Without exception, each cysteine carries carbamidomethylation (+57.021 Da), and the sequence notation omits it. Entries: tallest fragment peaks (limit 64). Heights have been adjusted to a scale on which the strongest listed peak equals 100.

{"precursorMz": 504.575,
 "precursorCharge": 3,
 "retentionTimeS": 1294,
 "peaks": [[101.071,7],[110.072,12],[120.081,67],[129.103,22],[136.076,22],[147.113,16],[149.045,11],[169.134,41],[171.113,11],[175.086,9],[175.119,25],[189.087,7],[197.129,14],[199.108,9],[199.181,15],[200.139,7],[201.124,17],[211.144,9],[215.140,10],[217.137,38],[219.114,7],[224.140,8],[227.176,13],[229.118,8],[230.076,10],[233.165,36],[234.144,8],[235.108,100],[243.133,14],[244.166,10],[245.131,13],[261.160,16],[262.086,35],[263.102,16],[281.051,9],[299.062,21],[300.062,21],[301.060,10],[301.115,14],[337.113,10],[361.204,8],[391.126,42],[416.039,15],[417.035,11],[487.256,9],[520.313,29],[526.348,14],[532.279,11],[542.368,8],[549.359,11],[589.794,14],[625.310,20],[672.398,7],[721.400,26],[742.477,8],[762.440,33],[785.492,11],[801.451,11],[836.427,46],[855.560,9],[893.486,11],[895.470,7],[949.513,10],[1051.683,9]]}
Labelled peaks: [(175.119, "y1 +R"), (721.400, "y6"), (361.204, "y6²⁺"), (836.427, "y7 +D"), (949.513, "y8 +L"), (532.279, "y9²⁺ +N"), (589.794, "y10²⁺ +D"), (625.310, "y11²⁺ +A"), (263.102, "b2 +DF"), (235.108, "a2"), (301.115, "internal-ADN"), (120.081, "Imm-F")]
Candidate: DFADNLDGDFKVR
ID confidence: confident
Modified residues: none; Theoretical neutral mass: 1510.7052 Da; Bonds covered: 7 of 12; Precursor neutral mass: 1510.703 Da

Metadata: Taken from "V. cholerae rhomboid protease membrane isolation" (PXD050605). Sample: Vibrio cholerae O1 biovar El Tor str. N16961. Protein cleavage by trypsin. Measurements were performed with Orbitrap Fusion Lumos as the instrument.